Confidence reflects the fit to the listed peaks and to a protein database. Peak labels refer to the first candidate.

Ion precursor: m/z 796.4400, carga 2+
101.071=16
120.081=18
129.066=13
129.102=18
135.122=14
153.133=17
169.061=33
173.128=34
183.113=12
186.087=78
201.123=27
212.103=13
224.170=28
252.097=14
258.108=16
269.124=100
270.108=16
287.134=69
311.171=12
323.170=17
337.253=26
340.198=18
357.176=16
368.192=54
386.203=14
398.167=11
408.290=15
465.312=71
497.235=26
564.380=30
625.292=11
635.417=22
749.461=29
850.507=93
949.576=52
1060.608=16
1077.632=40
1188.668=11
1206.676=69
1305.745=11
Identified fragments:
101.071  immonium Q
129.066  int(GA)
135.122  y1-H2O
153.133  y1
169.061  b2-NH3
173.128  int(TV-CO)
183.113  int(TV-H2O)
186.087  b2
201.123  int(TV)
224.170  y2
258.108  int(EQ)
269.124  b3-H2O
270.108  b3-NH3
287.134  b3
337.253  y3
357.176  int(VEQ)
368.192  b4-H2O
386.203  b4
408.290  y4
465.312  y5
497.235  b5-H2O
564.380  y6
625.292  b6-H2O
635.417  y7
749.461  y8
850.507  y9
949.576  y10
1060.608  y11-NH3
1077.632  y11
1188.668  y12-H2O
1206.676  y12
1305.745  y13
Likeliest peptide: GQTVEQVTNAVGALAK[Label:13C(6)] (0.99)
Modified residues: a heavy SILAC label on K16
Molecular formula: C61[13C]6H116N20O24
Monoisotopic mass: 1590.8673 Da
Matched intensity: 90%
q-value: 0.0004
Protein match: Myosin-2 (Myh2, G3UW82)
Position in protein: 417-432
Neutral mass: 1590.865 Da
Order taken from the database: G1-Q2

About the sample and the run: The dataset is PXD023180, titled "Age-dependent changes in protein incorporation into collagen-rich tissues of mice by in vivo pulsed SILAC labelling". The sample material stems from Mus musculus. Sample details: treatment: pulsed SILAC heavy lysine diet. The peptides come from proteins digested with trypsin. The peptide ions were fragmented by HCD.